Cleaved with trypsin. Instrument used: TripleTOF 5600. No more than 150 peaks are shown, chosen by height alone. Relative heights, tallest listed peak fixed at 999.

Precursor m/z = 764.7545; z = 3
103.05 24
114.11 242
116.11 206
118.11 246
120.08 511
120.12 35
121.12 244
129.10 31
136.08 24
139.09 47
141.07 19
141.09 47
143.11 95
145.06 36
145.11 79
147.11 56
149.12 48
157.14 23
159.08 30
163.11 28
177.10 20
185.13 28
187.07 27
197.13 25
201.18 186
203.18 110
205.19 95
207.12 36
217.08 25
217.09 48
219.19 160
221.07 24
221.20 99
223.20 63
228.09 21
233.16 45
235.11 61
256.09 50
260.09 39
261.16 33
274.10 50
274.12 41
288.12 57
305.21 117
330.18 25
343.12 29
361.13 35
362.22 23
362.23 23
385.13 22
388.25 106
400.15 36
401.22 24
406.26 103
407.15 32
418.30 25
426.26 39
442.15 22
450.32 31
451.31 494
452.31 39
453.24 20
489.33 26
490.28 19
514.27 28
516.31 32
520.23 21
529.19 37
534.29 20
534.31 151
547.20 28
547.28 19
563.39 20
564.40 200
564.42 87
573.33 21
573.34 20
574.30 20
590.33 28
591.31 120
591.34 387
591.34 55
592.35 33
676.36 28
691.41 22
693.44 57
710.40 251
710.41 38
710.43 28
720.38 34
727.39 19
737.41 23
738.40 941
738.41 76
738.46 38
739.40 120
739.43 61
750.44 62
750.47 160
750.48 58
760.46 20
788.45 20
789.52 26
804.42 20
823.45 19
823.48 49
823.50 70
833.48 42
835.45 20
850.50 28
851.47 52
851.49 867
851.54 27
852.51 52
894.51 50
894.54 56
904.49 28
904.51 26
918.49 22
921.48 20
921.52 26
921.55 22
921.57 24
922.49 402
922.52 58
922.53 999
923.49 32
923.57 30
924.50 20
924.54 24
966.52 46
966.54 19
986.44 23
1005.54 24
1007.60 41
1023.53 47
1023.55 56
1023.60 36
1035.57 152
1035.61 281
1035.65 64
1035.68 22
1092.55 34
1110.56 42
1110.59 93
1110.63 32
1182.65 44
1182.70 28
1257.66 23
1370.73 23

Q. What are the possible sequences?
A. [iTRAQ8plex]-TQGFLALFSGDTGEIK[iTRAQ8plex]
Reliability: very strong
Could also be: n/a

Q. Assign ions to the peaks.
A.
451.31  y_1+
564.40  y_2+
693.44  y_3+
750.47  y_4+
426.26  y_5++
966.54  y_6+
1023.55  y_7+
1110.59  y_8+
1257.66  y_9+
1370.73  y_10+
851.47  y_13++
406.26  b_1+
534.31  b_2+
591.34  b_3+
738.41  b_4+
851.49  b_5+
922.53  b_6+
1035.61  b_7+
1182.70  b_8+
1005.54  y_7-H2O+
547.28  y_8-NH3++
516.31  b_2-H2O+
573.33  b_3-H2O+
574.30  b_3-NH3+
720.38  b_4-H2O+
833.48  b_5-H2O+
904.51  b_6-H2O+
710.41  a_4+
894.54  a_6+
145.06  internal-SG
159.08  internal-TG
187.07  internal-GE
217.08  internal-DT
235.11  internal-FS
256.09  internal-GDT-H2O
260.09  internal-SGD
274.10  internal-GDT
361.13  internal-SGDT
407.15  internal-FSGD
305.21  tag ion
114.11  reporter ion
116.11  reporter ion
118.11  reporter ion
120.12  reporter ion
592.35  b_3+ iso1

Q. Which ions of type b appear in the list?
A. b1, b2, b3, b4, b5, b6, b7 and b8.

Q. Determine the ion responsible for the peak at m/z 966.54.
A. mz=966.54; ion=y_6+; description=the last 6 residues (DTGEIK), charge 1+